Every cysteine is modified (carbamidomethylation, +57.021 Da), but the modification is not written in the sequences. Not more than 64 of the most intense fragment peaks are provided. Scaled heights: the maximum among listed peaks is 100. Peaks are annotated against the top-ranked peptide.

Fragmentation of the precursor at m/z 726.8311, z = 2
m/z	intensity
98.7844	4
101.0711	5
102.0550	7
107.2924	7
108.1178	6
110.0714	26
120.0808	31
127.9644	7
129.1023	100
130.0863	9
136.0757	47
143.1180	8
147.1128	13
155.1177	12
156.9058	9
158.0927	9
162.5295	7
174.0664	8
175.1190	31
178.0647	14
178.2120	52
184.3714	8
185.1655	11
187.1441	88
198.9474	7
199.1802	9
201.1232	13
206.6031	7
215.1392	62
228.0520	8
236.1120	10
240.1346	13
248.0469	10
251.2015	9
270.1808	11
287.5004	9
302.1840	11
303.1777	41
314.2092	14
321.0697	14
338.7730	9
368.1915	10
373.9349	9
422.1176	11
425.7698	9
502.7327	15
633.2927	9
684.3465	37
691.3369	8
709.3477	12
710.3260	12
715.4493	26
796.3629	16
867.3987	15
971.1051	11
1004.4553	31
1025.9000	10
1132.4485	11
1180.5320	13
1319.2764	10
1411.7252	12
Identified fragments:
136.0757	imm(Y)
303.1777	y(2)
175.1190	y(1)
1004.4553	y(8)
110.0714	imm(H)
796.3629	y(6)
867.3987	y(7)
502.7327	y(8)++
633.2927	y(5)
158.0927	y(1)-NH3
101.0711	imm(Q)
First choice: M[Oxidation]TTVHAYTNDQR - 99%
PTMs: oxidation on M1
Chemical formula: C59H93N19O22S
Theoretical neutral mass: 1451.6463 Da
Intensity explained: 23%

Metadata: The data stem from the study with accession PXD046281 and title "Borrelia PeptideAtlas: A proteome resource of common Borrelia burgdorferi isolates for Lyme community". Taxonomy: Borreliella burgdorferi. Sample conditions: run type: fraction series; strain: B31-5A4; extract: total proteome, high pH reversed-phase fractionation; fraction: fraction 5.